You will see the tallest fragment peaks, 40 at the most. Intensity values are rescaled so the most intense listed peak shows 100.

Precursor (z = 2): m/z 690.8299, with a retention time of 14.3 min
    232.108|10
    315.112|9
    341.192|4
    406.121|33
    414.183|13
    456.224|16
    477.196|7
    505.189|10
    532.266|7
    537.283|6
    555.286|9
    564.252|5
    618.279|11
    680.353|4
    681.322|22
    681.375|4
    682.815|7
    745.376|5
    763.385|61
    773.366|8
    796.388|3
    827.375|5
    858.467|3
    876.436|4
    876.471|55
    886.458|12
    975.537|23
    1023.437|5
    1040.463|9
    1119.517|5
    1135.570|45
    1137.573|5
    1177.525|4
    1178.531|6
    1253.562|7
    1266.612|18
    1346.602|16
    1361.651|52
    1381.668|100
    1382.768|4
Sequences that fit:
1. NMC(cam)VIAHVDHGK	99%
Modified residues: carbamidomethylation on C3
Chemical formula: C57H93N19O17S2
Mass error: +1.0 ppm
Bond coverage: 9 of 11
Residues whose order the peaks leave open: A6-H7, G11-K12
Assignments:
y3 341.192
b3 406.121
y4 456.224
a4 477.196
b4 505.189
y5-H2O 537.283
y5 555.286
b5 618.279
y7-H2O 745.376
y7 763.385
y8-H2O 858.467
y8 876.471
y9 975.537
b9-NH3 1023.437
b9 1040.463
y10 1135.570
b10 1177.525
b10 isotope 1178.531
y11 1266.612

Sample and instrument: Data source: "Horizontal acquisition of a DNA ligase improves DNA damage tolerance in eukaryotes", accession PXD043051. Sample organism: Adineta vaga. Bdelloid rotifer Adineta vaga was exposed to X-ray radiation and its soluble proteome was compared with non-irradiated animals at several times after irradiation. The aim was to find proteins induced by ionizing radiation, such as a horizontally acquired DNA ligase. The peptides result from digestion with trypsin. Spectra were acquired on timsTOF Pro.